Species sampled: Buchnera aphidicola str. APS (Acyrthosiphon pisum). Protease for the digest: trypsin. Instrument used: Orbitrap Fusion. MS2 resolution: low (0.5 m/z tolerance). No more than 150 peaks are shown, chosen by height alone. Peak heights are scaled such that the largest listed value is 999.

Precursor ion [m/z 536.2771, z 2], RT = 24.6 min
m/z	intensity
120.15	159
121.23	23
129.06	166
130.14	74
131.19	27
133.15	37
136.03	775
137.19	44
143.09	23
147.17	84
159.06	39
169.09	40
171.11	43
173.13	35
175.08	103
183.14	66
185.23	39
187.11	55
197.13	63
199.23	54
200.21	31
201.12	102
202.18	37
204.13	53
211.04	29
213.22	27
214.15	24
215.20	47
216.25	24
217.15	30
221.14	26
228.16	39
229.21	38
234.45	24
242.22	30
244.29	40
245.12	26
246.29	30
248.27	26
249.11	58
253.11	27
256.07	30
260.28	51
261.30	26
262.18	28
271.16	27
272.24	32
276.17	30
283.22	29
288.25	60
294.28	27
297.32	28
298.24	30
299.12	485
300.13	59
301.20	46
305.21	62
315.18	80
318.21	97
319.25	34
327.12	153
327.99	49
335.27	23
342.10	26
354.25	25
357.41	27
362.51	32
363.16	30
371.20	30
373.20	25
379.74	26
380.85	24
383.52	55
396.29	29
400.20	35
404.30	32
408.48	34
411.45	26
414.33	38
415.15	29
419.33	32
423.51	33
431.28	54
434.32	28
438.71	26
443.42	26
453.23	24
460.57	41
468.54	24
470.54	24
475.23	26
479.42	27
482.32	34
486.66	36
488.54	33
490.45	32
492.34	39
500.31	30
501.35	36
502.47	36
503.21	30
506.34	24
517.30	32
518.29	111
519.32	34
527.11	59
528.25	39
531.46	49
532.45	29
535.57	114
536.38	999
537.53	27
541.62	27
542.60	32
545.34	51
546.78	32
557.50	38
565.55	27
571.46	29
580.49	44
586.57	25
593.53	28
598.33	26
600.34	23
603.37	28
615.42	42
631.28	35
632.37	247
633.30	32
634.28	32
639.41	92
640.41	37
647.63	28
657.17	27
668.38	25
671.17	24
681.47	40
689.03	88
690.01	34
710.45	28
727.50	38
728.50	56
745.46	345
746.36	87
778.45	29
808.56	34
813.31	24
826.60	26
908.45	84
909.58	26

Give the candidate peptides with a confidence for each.
YYLSNLNGK (99%)

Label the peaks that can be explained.
147.17: y1, 204.13: y2, 318.21: y3, 431.28: y4, 545.34: y5, 632.37: y6, 745.46: y7, 327.12: b2, 129.06: y1-H2O, 299.12: a2, 908.45: y8 or b8-NH3, 633.30: y6 iso1, 746.36: y7 iso1